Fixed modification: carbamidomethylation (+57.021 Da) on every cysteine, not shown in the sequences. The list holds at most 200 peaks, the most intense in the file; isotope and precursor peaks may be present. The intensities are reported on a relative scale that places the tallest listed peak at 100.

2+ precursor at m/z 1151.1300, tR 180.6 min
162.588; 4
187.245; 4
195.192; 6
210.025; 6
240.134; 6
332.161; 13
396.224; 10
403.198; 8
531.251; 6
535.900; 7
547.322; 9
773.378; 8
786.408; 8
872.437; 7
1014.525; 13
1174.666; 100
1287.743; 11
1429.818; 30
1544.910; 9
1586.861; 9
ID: VEPYAAQLAAIPQFAALGPVFK
ID confidence: 60%
Fragment matches: internal PYA at 332.161, internal PYAA at 403.198, internal PYAAQ at 531.251, y5+ at 547.322, b10+ at 1014.525, y11+ at 1174.666, y12+ at 1287.743, y14+ at 1429.818

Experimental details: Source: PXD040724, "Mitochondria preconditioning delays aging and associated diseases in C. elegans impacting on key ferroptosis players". The material is from Caenorhabditis elegans. Protease used: trypsin. The data come from Q Exactive.